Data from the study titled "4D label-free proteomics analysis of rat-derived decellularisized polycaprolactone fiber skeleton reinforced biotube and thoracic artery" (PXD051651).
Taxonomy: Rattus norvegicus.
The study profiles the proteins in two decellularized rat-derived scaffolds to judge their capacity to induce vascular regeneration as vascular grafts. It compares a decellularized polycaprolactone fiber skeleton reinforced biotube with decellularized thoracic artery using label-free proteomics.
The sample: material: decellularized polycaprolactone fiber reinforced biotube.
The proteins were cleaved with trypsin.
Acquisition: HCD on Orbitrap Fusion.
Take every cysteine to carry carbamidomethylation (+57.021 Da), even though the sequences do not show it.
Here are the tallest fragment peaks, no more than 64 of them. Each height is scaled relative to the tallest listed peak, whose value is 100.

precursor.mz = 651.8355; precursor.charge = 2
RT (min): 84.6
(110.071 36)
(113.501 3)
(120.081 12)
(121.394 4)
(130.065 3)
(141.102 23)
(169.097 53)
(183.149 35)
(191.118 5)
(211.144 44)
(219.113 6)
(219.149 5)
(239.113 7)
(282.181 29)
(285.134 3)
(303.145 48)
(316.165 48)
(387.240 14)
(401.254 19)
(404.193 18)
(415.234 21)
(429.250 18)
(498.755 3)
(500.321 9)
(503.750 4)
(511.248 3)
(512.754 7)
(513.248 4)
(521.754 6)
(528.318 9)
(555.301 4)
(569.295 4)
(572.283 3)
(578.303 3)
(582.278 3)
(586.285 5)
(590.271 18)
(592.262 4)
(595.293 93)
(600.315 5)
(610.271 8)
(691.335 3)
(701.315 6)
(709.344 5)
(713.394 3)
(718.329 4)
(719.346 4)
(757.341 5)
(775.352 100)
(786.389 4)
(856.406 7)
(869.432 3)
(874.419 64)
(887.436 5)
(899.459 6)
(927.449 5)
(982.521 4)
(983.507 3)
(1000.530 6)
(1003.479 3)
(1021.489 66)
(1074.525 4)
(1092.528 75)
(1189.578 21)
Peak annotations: 303.15 y2, 404.19 y3, 590.27 y4, 718.33 y5, 775.35 y6, 874.42 y7, 1021.49 y8, 511.25 y8++, 1092.53 y9, 1189.58 y10, 595.29 y10++, 211.14 b2, 282.18 b3, 429.25 b4, 528.32 b5, 713.39 b7, 1000.53 b9, 569.30 b10++, 285.13 y2-H2O, 757.34 y6-H2O, 856.41 y7-H2O, 1003.48 y8-H2O, 1074.53 y9-H2O, 586.29 y10-H2O++, 982.52 b9-H2O, 983.51 b9-NH3, 183.15 a2, 401.25 a4, 500.32 a5, 141.10 internal PA-CO, 169.10 internal PA, 191.12 internal AF-CO, 219.11 internal AF, 239.11 internal TH, 316.17 internal PAF, 415.23 internal PAFV, 600.32 internal PAFVGQ, 110.07 immonium H, 120.08 immonium F
First choice: LPAFVGQWTHF
Est. probability: 99%
Molecular formula: C65H87N15O14; Explained intensity: 89%; Backbone bonds with an ion: 10 of 10; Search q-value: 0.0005; Protein match: Collagen alpha-1(XVIII) chain (Col18a1, A0A8I6GLR1); Position in protein: 612-622; Neutral mass: 1301.656 Da; Cleavage: one end was not made by the enzyme; Order taken from the database: none